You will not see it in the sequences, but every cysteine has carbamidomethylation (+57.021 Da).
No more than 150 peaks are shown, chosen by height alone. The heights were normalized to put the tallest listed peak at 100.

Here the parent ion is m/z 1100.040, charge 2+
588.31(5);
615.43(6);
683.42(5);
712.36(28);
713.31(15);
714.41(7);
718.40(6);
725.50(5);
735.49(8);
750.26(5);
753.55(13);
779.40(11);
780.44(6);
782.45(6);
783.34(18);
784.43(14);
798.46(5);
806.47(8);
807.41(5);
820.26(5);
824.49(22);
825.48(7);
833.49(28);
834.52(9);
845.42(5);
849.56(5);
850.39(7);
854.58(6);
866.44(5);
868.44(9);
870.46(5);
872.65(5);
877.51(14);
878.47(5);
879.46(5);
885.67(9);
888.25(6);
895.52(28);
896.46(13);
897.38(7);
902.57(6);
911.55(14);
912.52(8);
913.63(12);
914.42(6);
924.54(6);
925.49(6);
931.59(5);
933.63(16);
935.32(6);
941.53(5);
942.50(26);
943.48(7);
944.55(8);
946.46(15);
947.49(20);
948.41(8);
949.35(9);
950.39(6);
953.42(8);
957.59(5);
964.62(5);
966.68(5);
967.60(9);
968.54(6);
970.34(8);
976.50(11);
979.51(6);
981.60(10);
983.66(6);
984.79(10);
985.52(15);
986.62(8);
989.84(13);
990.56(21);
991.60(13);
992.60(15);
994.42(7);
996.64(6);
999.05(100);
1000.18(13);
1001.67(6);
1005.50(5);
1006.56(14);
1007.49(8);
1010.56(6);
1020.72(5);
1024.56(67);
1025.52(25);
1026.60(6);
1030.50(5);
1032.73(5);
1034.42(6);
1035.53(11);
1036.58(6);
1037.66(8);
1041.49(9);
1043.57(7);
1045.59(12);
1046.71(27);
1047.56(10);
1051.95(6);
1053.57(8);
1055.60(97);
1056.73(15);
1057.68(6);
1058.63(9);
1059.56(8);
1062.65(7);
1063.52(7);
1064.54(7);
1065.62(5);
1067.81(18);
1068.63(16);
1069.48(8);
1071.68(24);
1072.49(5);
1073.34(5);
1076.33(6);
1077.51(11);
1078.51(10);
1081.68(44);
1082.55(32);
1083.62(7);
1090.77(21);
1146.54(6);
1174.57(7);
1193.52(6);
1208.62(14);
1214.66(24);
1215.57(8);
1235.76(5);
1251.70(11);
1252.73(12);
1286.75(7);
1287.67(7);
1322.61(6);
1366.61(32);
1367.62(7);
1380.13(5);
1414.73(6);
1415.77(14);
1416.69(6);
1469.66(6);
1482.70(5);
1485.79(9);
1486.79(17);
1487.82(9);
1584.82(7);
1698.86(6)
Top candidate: LLLLHGADPDYNCTDQGLLA
Match probability: 99%
Monoisotopic mass: 2198.0678 Da
Bond coverage: 9 of 19
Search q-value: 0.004
Observed mass: 2198.065 Da
Termini: one end was not made by the enzyme
Residues the ladder does not order: L1-A7, P9-D10, T14-D15, Q16-L18
Peak annotations: y8 = 877.51 | y12 = 1366.61 | b7 = 718.40 | b8 = 833.49 | b10 = 1045.59 | b11 = 1208.62 | b12 = 1322.61 | b13 = 1482.70 | b15 = 1698.86 | b18^2 = 999.05 | b19^2 = 1055.60 | a9 = 902.57 | b8 M+1 = 834.52 | y8 M+1 = 878.47 | y12 M+1 = 1367.62

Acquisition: Experimental condition: run type: standard; material: synthetic tryptic peptide pool. Fragmentation was carried out by CID, with Orbitrap Fusion ETD as the instrument. Fragments were measured at unit resolution, so match them within 0.5 m/z. Origin: chemical peptide synthesis.